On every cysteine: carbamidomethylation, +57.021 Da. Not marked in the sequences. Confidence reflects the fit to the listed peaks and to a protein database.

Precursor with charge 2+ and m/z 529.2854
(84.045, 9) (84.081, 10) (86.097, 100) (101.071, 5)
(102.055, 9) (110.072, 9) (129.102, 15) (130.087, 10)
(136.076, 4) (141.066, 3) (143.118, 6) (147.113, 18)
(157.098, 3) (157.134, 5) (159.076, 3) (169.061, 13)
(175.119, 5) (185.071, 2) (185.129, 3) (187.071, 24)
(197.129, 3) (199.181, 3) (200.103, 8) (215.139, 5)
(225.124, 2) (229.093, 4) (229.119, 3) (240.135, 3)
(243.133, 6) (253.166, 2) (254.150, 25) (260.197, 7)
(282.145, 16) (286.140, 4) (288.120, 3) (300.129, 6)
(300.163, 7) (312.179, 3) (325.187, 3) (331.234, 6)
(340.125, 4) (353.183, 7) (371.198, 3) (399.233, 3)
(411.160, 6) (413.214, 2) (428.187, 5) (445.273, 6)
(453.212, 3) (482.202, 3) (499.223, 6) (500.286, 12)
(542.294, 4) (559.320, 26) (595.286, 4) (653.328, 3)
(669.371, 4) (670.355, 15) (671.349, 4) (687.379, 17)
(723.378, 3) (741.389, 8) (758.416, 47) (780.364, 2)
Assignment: EGIAQNNALK
Assignment confidence: 99%
PTMs: none
Chemical formula: C44H76N14O16
Calculated mass: 1056.5564 Da
Bonds covered: 8 of 9
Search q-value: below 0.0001
Precursor neutral mass: 1056.556 Da
Order not shown by the fragments: E1-G2
Fragment assignments: 84.045: imm. E-H2O, 84.081: imm. K-NH3, 86.097: imm. L/I, 101.071: imm. Q, 102.055: a1, 129.102: y1-H2O, 130.087: y1-NH3, 147.113: y1, 157.134: internal-IA-CO, 159.076: a2, 169.061: b2-H2O, 185.129: internal-IA, 187.071: b2, 200.103: internal-AQ, 229.093: internal-NN, 260.197: y2, 282.145: b3-H2O, 300.129: internal-NNA, 331.234: y3, 353.183: b4-H2O, 413.214: internal-NNAL, 428.187: internal-AQNN, 445.273: y4, 542.294: y5-NH3, 559.320: y5, 595.286: b6-H2O, 670.355: y6-NH3, 687.379: y6, 741.389: y7-NH3, 758.416: y7, 780.364: b8-H2O

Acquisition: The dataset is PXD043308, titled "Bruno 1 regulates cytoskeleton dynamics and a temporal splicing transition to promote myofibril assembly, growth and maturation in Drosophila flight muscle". Organism of origin: Drosophila melanogaster. The peptides come from proteins digested with trypsin. Fragmentation was carried out by HCD, with Q Exactive HF as the instrument.